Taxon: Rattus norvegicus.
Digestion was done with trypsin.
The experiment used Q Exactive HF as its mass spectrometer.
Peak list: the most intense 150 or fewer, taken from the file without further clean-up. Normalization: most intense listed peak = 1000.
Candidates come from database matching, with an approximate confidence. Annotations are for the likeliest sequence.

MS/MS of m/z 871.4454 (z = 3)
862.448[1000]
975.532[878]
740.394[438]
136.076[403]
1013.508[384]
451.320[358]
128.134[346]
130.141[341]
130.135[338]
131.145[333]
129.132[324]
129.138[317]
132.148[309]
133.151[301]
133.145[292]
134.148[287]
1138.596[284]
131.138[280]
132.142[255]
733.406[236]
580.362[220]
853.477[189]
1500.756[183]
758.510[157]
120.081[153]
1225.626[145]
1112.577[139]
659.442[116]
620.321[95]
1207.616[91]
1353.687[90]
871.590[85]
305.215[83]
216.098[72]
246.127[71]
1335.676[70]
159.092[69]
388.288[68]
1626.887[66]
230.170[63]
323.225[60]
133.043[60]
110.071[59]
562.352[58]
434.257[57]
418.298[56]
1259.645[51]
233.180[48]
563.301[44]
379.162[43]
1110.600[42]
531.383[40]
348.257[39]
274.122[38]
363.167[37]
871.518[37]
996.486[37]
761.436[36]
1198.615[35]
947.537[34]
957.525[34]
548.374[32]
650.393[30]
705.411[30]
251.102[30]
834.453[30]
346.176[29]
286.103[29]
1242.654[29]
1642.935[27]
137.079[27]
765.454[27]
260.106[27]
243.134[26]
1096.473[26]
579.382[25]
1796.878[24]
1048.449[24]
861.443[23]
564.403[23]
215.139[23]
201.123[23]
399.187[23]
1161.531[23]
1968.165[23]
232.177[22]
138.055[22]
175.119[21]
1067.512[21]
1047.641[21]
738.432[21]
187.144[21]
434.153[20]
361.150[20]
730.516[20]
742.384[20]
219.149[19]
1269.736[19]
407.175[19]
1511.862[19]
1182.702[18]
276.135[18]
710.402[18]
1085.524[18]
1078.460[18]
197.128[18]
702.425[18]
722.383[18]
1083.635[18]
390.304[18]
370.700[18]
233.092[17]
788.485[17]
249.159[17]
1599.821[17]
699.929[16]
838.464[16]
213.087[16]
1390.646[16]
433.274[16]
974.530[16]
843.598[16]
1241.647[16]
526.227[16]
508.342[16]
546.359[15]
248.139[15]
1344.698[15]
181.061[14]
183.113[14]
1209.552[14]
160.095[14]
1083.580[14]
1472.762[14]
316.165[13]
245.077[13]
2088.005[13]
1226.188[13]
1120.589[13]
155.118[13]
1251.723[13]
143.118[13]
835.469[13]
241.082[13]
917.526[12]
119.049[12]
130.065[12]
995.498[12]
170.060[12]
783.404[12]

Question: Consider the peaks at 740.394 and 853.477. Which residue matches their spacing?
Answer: Difference 113.083, in line with leucine or isoleucine (L/I) (residue mass 113.084).

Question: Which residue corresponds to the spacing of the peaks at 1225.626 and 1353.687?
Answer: The spacing comes out at 128.061. That corresponds to glutamine (Q), residue mass 128.059.

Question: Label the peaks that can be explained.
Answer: 120.081 is F immonium, 128.134 is reporter, 129.132 is reporter, 129.138 is reporter, 130.135 is reporter, 130.141 is reporter, 131.138 is reporter, 131.145 is reporter, 132.142 is reporter, 132.148 is reporter, 133.043 is C(cam) immonium, 133.145 is reporter, 133.151 is reporter, 134.148 is reporter, 136.076 is Y immonium, 137.079 is Y immonium M+1, 215.139 is int LE-CO, 216.098 is int SQ, 233.092 is int YS-H2O, 243.134 is int LE, 246.127 is int C[+57.0215]L-CO, 248.139 is int QF-CO, 251.102 is int YS, 260.106 is int VC[+57.0215], 274.122 is int C[+57.0215]L, 276.135 is int QF, 305.215 is intact tag, 361.150 is int YSQ-H2O, 363.167 is int SQF, 370.700 is y3²⁺, 379.162 is int YSQ, 407.175 is int FVC[+57.0215], 434.153 is int C[+57.0215]LC[+57.0215], 434.257 is b1, 451.320 is y1, 526.227 is int YSQF, 562.352 is y2-H2O, 563.301 is b2, 580.362 is y2, 620.321 is b3, 705.411 is a4, 722.383 is y3-H2O, 733.406 is b4, 740.394 is y3, 834.453 is a5, 835.469 is y4-H2O, 853.477 is y4, 862.448 is b5, 947.537 is a6, 957.525 is b6-H2O, 975.532 is b6, 995.498 is y5-H2O, 996.486 is y5-NH3, 1013.508 is y5, 1110.600 is a7, 1112.577 is y6, 1120.589 is b7-H2O, 1138.596 is b7, 1207.616 is b8-H2O, 1225.626 is b8, 1259.645 is y7, 1335.676 is b9-H2O, 1353.687 is b9, 1472.762 is a10, 1500.756 is b10, 1599.821 is b11

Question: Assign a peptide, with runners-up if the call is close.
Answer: [+304.2071]-EEGLELYSQFVC[+57.0215]LC[+57.0215]EK[+304.2071] (confident)

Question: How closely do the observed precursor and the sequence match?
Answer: Calculated m/z: 871.4459; error: -0.6 ppm.